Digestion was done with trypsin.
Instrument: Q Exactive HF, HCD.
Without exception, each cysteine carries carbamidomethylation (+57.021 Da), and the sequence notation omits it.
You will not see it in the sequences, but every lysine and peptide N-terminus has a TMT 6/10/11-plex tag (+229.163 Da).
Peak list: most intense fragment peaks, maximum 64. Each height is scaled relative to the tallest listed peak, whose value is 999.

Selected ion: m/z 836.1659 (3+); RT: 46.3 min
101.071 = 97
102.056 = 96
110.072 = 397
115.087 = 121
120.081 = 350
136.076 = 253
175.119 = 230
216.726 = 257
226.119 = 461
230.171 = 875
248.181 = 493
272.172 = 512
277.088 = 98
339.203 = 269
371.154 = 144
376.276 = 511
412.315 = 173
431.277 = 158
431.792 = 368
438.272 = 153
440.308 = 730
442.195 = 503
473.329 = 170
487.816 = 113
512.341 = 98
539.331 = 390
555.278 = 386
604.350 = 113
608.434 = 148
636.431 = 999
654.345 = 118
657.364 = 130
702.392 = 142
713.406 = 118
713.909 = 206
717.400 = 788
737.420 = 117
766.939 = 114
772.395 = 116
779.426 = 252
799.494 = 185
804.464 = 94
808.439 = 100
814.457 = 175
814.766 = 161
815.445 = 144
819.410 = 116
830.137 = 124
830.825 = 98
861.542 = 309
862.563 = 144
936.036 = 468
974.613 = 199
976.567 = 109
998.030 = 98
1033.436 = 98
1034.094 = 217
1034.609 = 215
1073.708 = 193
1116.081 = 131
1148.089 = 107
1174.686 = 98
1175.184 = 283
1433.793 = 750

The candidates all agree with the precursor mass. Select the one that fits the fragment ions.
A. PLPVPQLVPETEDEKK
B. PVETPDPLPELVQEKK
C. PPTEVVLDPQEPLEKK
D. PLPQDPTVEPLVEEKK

A - PLPVPQLVPETEDEKK.

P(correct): 0.99
Fragment assignments: {"y1": 376.276, "y3++": 431.792, "y6++": 604.350, "y8": 1433.793, "y8++": 717.400, "y9++": 766.939, "y12++": 936.036, "y14++": 1034.094, "b2": 440.308, "b4": 636.431, "b6": 861.542, "b8": 1073.708, "y13-H2O++": 976.567, "a2": 412.315, "a4": 608.434, "int. PQL": 339.203, "int. VPQL": 438.272, "imm(Q)": 101.071, "imm(E)": 102.056, "intact tag": 230.171}